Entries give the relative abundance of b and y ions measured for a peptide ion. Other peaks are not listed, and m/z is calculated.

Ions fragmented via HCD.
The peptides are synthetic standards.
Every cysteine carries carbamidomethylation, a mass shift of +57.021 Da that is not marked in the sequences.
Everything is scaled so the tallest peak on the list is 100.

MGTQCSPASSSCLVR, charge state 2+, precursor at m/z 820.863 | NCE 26
175.119 16 y1
274.187 4 y2
290.117 5 b3
418.175 15 b4
488.748 3 y9^2+
547.302 3 y4
578.206 13 b5
634.334 10 y5
665.238 14 b6
676.308 12 y12^2+
721.366 16 y6
726.832 11 y13^2+
808.398 18 y7
833.328 5 b8
879.435 5 y8
976.488 100 y9
1063.520 58 y10
1223.551 44 y11

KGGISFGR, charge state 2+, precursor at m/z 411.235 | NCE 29
175.119 6 y1
186.124 2 b2
232.140 2 y2
243.145 1 b3
356.229 2 b4
379.209 4 y3
443.261 1 b5
466.241 20 y4
579.325 4 y5
590.330 1 b6
636.346 20 y6
693.368 100 y7

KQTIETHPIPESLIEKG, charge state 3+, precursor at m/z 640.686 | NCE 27
204.134 32 y2
257.161 4 b2
333.177 13 y3
358.208 3 b3
419.725 34 b7^2+
436.740 22 y8^2+
446.261 6 y4
468.251 12 b8^2+
471.293 4 b4
524.793 93 b9^2+
541.808 23 y10^2+
573.319 5 b10^2+
600.335 10 b5
610.338 2 y11^2+
637.841 6 b11^2+
646.377 5 y6
660.862 15 y12^2+
681.357 10 b12^2+
701.383 9 b6
725.383 4 y13^2+
737.899 34 b13^2+
781.925 7 y14^2+
794.441 29 b14^2+
832.449 38 y15^2+
838.442 36 b7
858.962 38 b15^2+
872.472 100 y8
896.478 35 y16^2+
985.556 4 y9
1048.579 11 b9
1082.609 23 y10

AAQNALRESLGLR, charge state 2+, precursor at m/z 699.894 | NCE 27
143.081 19 b2
271.140 17 b3
345.224 31 y3
385.183 13 b4
415.746 11 y7^2+
456.220 34 b5
458.309 20 y4
471.244 10 b9^2+
507.806 18 y9^2+
545.341 94 y5
556.296 56 b11^2+
564.828 15 y10^2+
569.304 11 b6
612.838 10 b12^2+
628.857 18 y11^2+
664.376 10 y12^2+
674.383 61 y6
725.405 24 b7
854.448 62 b8
941.480 21 b9
1054.564 40 b10
1224.670 100 b12

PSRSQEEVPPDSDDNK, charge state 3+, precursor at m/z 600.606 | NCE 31
147.113 2 y1
185.092 1 b2
261.156 12 y2
278.646 1 b5^2+
341.193 1 b3
343.167 7 b6^2+
376.183 3 y3
395.664 6 y7^2+
407.688 47 b7^2+
428.225 1 b4
444.191 100 y8^2+
457.222 17 b8^2+
505.749 4 b9^2+
556.284 2 b5
578.242 4 y5
685.326 5 b6
693.269 4 y6
790.321 30 y7
814.369 52 b7
851.879 1 y15^2+
887.374 55 y8
913.437 52 b8
986.443 2 y9

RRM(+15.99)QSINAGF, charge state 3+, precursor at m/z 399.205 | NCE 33
157.108 1 b2^2+
166.086 89 y1
223.108 16 y2
230.626 1 b3^2+
294.655 2 b4^2+
313.210 1 b2
338.171 13 b5^2+
394.713 13 b6^2+
451.735 100 b7^2+
460.245 8 b3
487.253 14 b8^2+
515.764 28 b9^2+
520.253 1 y9^2+
902.463 2 b7

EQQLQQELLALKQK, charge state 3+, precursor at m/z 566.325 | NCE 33
147.113 16 y1
258.108 36 b2
275.171 36 y2
294.197 10 y5^2+
350.739 19 y6^2+
386.167 22 b3
403.266 45 y3
407.281 11 y7^2+
471.803 9 y8^2+
499.251 17 b4
516.350 39 y4
535.832 32 y9^2+
587.388 100 y5
599.861 32 y10^2+
627.310 9 b5
656.403 61 y11^2+
700.472 80 y6
720.433 27 y12^2+
813.556 51 y7
884.411 8 b7
942.598 32 y8
1070.657 27 y9
1198.715 5 y10